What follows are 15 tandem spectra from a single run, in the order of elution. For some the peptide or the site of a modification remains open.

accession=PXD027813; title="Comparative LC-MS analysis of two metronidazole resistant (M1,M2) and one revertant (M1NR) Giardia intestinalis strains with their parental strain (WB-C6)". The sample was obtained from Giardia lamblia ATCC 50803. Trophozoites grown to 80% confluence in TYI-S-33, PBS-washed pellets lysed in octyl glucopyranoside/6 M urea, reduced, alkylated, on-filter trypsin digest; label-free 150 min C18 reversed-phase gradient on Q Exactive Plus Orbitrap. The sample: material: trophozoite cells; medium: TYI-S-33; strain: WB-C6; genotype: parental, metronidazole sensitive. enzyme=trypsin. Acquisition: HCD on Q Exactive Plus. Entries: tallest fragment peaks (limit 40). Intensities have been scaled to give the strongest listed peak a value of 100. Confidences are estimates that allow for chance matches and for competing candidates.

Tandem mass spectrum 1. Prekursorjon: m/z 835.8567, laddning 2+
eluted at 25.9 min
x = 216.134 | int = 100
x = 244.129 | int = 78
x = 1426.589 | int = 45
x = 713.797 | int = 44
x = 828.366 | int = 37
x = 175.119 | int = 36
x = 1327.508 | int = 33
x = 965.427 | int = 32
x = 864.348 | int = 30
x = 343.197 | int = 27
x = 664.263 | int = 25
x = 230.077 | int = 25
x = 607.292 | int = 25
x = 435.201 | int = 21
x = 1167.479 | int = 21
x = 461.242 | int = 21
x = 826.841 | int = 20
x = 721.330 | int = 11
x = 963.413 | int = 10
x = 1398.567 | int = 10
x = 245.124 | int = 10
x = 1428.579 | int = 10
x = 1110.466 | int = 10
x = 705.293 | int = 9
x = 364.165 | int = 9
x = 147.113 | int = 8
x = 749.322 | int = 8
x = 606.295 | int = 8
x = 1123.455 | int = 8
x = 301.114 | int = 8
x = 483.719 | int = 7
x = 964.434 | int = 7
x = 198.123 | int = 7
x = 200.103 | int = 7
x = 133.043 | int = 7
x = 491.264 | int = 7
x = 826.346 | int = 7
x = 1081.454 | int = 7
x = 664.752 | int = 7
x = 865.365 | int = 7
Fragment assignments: no assignments
Leading candidate: no peptide assigned

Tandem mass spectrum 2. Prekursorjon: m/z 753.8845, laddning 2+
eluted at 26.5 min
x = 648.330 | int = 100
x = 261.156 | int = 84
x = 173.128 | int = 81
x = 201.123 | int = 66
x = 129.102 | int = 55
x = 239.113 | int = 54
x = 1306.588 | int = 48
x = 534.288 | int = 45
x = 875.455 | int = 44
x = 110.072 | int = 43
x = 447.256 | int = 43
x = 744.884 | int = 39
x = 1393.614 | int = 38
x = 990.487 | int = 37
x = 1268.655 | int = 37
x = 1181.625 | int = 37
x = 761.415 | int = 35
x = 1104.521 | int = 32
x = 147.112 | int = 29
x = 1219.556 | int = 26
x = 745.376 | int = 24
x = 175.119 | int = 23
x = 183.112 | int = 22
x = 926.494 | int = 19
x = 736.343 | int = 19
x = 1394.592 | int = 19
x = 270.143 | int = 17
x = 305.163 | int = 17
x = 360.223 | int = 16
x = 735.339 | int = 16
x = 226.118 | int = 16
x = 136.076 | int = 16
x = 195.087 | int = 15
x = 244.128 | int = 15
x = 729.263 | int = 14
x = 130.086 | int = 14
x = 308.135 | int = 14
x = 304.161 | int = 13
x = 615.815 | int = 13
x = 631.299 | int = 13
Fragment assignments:
m/z 175.119: y1
m/z 926.494: y8
m/z 1181.625: y11
m/z 1268.655: y12
m/z 239.113: b2
m/z 1219.556: b12
m/z 308.135: b3-H2O
m/z 744.884: prec-H2O²⁺
m/z 745.376: prec-NH3²⁺
m/z 110.072: immonium H
Leading candidate: HTSPGTPVQNEALR
Confidence: 80%
Probable second peptide in the scan: ISSDNDNINSSVNK (2+, m/z 753.86): y1 147.112, b2 201.123, y2 261.156, y3 360.223, y4 447.256, y5 534.288, y6 648.330, y7 761.415, y8 875.455, y9 990.487, y10 1104.521, y12 1306.588, y13 1393.614

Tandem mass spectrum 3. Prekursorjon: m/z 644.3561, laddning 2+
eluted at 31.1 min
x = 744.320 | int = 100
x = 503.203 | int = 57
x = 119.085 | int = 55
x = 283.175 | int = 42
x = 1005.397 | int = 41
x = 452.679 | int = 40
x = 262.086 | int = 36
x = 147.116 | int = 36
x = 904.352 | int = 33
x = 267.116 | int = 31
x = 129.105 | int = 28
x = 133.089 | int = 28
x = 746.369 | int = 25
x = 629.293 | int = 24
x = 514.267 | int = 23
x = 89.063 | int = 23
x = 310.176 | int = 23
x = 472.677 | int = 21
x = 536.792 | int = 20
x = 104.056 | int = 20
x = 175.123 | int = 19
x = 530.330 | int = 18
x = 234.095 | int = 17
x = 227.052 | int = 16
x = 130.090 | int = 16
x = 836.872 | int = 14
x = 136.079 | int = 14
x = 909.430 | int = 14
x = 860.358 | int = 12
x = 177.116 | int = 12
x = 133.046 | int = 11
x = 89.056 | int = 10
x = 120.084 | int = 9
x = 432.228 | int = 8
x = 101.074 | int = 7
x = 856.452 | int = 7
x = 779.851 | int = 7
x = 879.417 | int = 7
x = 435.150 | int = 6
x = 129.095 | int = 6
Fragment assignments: no assignments
Leading candidate: unassigned

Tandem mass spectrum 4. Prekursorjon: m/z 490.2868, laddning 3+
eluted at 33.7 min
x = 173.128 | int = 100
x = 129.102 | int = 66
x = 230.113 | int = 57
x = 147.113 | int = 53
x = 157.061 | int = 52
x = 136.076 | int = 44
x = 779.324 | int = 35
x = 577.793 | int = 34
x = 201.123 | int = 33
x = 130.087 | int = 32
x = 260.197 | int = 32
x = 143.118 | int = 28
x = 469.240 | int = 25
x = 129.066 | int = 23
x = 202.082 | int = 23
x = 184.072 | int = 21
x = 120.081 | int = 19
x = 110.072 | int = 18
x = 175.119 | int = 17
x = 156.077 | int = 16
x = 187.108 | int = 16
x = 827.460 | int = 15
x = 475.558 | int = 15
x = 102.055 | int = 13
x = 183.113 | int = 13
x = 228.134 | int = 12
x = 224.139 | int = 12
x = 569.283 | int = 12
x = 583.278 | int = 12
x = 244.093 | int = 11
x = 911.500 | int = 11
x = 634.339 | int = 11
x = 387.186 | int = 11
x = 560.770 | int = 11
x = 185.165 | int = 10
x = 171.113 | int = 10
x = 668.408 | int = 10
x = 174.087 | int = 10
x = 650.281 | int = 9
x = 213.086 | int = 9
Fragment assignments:
m/z 147.113: y1
m/z 911.500: b8
m/z 129.102: y1-H2O
m/z 130.087: y1-NH3
m/z 224.139: b2-H2O
Leading candidate: QLDKVVNNVLAQK
Confidence: 60%
Not ruled out: KPRTDELAQLVAK (prob. 5%)
Another sequence also explains some of the peaks.

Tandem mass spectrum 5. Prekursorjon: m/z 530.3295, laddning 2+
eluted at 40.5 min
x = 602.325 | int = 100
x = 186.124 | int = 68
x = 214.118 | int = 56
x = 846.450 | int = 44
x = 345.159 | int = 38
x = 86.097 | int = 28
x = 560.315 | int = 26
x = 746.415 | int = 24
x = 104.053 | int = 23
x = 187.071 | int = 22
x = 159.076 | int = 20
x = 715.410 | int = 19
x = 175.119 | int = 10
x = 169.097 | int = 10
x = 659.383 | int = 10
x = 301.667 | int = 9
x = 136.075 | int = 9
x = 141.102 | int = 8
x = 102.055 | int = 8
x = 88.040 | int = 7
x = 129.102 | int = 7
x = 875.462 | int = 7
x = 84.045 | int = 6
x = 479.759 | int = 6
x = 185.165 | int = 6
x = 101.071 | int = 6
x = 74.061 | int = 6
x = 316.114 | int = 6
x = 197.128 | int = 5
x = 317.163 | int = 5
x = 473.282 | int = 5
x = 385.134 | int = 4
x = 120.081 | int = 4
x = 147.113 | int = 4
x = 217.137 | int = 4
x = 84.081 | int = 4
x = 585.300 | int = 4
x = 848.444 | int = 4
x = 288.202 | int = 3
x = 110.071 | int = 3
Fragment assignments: no assignments
Leading candidate: unidentified

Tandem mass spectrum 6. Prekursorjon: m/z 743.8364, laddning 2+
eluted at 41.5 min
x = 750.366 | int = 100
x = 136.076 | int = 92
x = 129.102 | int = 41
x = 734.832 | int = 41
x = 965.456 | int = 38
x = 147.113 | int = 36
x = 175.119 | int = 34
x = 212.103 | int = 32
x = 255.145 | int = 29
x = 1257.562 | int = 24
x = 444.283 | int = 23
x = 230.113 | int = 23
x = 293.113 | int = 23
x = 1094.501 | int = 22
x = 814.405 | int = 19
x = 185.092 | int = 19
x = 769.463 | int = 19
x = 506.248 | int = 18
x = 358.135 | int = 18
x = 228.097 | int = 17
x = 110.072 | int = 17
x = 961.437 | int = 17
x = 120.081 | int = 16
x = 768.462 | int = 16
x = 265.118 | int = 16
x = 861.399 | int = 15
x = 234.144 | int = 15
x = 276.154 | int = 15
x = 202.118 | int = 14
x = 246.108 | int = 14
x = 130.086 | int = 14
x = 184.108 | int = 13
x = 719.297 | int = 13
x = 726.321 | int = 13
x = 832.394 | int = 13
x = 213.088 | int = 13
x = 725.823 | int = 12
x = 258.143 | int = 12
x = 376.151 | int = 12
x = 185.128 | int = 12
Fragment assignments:
m/z 147.113: y1
m/z 276.154: y2
m/z 506.248: y4
m/z 750.366: y6
m/z 965.456: y8
m/z 1094.501: y9
m/z 1257.562: y10
m/z 230.113: b2
m/z 129.102: y1-H2O
m/z 130.086: y1-NH3
m/z 258.143: y2-H2O
m/z 861.399: y7-NH3
m/z 212.103: b2-H2O
m/z 213.088: b2-NH3
m/z 376.151: b3-NH3
m/z 719.297: b6-H2O
m/z 202.118: a2
m/z 734.832: prec-H2O²⁺
m/z 265.118: int(TY)
m/z 293.113: int(YE)
m/z 120.081: immonium F
m/z 136.076: immonium Y
Leading candidate: QTYESQPFTEEK
Confidence: 98%

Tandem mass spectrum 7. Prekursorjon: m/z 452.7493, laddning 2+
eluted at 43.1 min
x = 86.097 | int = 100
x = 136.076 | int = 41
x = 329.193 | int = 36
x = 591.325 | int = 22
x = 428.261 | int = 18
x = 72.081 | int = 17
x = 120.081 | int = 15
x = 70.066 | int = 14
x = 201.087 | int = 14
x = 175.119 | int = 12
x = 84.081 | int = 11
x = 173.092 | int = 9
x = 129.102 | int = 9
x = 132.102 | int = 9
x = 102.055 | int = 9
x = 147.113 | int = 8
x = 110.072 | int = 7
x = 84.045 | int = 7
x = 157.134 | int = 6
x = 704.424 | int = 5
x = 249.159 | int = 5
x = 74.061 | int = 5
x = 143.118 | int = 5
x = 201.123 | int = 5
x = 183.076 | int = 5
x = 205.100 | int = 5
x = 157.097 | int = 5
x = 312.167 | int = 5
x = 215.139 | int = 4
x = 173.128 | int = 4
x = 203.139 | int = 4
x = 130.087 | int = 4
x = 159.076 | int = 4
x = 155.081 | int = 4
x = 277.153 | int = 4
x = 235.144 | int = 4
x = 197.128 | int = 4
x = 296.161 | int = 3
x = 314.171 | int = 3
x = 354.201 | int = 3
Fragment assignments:
m/z 175.119: y1
m/z 329.193: y3
m/z 428.261: y4
m/z 591.325: y5
m/z 201.087: b2
m/z 314.171: b3
m/z 312.167: y3-NH3
m/z 183.076: b2-H2O
m/z 102.055: a1
m/z 173.092: a2
m/z 155.081: int(PG)
m/z 197.128: int(VP)
m/z 249.159: int(LY-CO)
m/z 277.153: int(LY)
m/z 70.066: immonium P
m/z 72.081: immonium V
m/z 84.045: immonium E-H2O
m/z 86.097: immonium L/I
m/z 136.076: immonium Y
Leading candidate: EALYVPGR
Confidence: 80%

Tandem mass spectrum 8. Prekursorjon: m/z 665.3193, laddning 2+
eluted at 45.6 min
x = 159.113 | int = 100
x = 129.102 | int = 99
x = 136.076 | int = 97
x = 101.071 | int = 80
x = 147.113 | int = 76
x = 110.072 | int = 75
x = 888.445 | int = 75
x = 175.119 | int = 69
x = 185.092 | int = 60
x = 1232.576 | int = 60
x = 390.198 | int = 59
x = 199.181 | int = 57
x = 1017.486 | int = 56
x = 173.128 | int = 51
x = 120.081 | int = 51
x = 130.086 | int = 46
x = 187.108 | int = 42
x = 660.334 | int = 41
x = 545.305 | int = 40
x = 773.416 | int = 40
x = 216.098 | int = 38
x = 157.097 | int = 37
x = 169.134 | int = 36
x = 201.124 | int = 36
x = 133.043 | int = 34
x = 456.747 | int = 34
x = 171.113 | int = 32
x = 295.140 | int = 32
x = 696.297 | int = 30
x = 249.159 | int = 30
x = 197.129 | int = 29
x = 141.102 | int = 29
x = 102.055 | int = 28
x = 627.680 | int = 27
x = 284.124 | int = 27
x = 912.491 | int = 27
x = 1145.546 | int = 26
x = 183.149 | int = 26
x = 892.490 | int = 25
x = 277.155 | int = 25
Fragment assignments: no assignments
Leading candidate: unidentified

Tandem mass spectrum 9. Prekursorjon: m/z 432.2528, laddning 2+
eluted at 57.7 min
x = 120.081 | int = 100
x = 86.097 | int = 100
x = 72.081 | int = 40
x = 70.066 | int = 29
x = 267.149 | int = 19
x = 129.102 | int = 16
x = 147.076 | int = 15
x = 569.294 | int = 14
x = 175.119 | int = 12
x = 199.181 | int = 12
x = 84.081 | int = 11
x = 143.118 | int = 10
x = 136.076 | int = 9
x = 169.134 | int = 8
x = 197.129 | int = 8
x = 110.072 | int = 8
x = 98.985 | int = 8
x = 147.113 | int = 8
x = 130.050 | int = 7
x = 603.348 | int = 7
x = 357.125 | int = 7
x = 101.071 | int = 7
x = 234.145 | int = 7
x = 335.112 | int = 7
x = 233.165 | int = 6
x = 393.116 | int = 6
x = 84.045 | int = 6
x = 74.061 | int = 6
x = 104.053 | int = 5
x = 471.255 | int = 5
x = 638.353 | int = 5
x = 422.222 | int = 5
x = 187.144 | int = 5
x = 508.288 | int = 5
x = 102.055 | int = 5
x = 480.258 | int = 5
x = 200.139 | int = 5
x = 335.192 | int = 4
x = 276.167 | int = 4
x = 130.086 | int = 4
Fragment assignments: no assignments
Leading candidate: none found

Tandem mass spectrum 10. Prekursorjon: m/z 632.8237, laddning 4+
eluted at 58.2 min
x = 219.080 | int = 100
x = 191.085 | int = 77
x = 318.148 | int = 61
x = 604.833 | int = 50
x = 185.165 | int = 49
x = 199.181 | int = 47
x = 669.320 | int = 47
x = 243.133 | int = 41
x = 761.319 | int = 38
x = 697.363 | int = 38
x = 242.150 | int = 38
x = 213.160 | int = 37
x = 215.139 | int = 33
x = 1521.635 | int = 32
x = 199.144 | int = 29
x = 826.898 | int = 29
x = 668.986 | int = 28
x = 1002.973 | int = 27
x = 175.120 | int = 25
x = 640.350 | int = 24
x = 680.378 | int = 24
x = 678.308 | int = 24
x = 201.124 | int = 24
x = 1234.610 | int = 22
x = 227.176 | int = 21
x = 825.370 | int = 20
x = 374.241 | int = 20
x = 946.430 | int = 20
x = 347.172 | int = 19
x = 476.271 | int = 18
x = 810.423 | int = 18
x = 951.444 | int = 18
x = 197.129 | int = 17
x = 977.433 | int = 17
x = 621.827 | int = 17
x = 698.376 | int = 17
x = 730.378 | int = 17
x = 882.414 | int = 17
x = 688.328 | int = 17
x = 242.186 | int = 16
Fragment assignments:
m/z 697.363: y7
m/z 669.320: b7
Leading candidate: TAVDPNAQIVTENHDLIPSASAHK
Confidence: 60%

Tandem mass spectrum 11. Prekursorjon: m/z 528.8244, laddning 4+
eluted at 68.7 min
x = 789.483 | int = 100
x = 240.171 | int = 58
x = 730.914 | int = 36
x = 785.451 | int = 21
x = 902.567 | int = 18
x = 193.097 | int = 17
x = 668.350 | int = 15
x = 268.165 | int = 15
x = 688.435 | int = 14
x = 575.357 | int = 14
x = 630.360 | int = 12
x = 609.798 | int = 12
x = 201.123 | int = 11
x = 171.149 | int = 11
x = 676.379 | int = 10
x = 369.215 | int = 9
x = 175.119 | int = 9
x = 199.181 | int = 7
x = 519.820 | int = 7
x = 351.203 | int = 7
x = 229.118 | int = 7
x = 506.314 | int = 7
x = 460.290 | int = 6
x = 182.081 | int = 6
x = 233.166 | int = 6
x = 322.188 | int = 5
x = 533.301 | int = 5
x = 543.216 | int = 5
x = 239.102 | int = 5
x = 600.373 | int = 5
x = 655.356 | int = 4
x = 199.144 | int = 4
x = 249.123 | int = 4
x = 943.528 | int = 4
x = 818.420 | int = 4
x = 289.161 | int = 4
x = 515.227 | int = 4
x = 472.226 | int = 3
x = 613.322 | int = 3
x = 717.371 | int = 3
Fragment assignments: no assignments
Leading candidate: no reliable match

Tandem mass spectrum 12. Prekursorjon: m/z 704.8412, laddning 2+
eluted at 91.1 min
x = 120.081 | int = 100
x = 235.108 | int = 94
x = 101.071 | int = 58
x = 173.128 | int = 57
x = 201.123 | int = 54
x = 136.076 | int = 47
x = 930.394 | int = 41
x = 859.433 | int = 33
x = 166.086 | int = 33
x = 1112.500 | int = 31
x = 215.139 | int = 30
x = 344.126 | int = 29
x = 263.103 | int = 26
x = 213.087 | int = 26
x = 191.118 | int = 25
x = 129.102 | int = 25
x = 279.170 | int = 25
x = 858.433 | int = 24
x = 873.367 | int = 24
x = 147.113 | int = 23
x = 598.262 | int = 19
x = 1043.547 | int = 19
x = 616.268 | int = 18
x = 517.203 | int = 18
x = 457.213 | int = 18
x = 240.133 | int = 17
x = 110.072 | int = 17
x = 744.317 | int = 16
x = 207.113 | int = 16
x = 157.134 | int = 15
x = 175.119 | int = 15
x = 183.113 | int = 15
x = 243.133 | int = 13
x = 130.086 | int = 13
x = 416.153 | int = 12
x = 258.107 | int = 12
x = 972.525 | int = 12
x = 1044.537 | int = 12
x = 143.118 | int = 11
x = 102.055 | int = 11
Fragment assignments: no assignments
Leading candidate: unknown

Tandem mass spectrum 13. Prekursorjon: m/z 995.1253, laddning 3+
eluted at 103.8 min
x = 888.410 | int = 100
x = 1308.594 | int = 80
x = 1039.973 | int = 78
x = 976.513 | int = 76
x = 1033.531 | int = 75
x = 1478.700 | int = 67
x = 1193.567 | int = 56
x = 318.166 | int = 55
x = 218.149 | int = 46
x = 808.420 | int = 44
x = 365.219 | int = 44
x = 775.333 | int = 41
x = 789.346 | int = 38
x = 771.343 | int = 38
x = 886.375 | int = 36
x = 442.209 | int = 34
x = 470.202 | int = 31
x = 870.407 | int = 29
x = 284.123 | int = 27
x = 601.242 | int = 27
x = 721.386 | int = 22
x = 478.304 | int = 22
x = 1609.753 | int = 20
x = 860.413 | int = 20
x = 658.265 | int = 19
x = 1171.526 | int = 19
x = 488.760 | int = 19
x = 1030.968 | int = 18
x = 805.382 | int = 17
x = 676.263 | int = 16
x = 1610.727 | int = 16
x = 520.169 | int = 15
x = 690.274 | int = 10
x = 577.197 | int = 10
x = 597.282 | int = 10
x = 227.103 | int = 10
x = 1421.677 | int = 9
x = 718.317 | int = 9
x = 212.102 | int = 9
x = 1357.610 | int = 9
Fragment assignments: no assignments
Leading candidate: unknown

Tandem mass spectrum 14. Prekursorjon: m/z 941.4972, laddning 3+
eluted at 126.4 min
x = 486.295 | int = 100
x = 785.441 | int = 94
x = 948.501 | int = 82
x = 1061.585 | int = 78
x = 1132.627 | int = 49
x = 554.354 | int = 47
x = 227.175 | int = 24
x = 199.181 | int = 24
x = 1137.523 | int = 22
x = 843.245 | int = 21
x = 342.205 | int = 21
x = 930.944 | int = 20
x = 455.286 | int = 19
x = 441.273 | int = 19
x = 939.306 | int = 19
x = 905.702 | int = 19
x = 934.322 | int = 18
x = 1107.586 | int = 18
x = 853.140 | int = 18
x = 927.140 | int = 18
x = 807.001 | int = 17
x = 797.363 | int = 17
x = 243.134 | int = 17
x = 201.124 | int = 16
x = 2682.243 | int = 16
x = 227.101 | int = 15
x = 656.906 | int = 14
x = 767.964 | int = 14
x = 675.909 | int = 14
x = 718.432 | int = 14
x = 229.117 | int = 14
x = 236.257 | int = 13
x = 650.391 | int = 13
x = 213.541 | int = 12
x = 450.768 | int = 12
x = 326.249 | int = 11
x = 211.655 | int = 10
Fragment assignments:
m/z 486.295: y4
m/z 785.441: y7
m/z 948.501: y8
m/z 1061.585: y9
m/z 1132.627: y10
m/z 227.175: b2
m/z 326.249: b3
m/z 455.286: b4
m/z 554.354: b5
m/z 199.181: a2
m/z 201.124: int(VE-CO)
m/z 227.101: int(PE)
m/z 229.117: int(VE)
m/z 243.134: int(LE)
m/z 342.205: int(LVE)
m/z 441.273: int(LVEV)
Leading candidate: LLVEVPEYYLEDNLALYGLEPEIK
Confidence: 90%

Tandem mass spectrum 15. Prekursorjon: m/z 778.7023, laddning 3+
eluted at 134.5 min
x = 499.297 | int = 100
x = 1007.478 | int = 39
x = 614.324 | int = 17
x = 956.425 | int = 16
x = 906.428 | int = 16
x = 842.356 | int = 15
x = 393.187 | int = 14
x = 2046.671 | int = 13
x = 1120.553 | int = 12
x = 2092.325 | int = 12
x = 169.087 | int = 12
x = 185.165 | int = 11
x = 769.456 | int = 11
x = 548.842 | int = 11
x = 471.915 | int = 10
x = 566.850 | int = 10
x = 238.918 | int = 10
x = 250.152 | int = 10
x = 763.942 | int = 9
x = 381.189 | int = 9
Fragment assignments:
m/z 499.297: y4
m/z 250.152: y4²⁺
m/z 614.324: y5
m/z 906.428: y7
m/z 1007.478: y8
m/z 1120.553: y9
m/z 842.356: b7
Leading candidate: EYGYDTIIQMLTEYDPINR
Confidence: 90%